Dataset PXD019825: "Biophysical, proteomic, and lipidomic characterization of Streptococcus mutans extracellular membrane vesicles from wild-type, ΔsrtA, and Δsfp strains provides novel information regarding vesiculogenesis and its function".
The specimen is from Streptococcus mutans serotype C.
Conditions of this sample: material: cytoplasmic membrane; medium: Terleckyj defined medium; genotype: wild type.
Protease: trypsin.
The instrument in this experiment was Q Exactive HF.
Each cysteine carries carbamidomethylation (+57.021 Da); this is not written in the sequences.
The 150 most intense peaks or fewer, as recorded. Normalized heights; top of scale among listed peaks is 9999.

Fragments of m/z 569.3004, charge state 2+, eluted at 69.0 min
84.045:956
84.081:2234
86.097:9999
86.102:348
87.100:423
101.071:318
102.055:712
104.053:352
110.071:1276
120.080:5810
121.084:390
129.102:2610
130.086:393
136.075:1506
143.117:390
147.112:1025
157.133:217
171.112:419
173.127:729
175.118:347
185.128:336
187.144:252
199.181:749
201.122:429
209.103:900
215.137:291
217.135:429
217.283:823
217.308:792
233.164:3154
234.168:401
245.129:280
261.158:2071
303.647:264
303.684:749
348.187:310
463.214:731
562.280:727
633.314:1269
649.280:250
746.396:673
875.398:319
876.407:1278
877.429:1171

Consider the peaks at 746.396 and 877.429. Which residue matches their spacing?
The two peaks differ by 131.033; this matches methionine (M), residue mass 131.040.

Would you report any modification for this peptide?
Modifications to report: none.

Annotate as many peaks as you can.
imm K-17 at 84.08, imm L/I at 86.10, imm L/I M+1 at 87.10, imm M at 104.05, imm F at 120.08, imm F M+1 at 121.08, y(1)-18 at 129.10, y(1)-17 at 130.09, internal AV-28 at 143.12, y(1) at 147.11, internal LA-28 at 157.13, internal AV at 171.11, internal LA at 185.13, internal ML-28 at 217.14, a(2) at 233.16, a(2) M+1 at 234.17, internal ML at 245.13, b(2) at 261.16, y(3) at 348.19, y(4) at 463.21, y(5) at 562.28, y(6) at 633.31, y(7) at 746.40, y(8) at 877.43

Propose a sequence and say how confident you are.
- LFMLAVDNSK: 99%

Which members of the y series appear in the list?
y1, y3, y4, y5, y6, y7 and y8.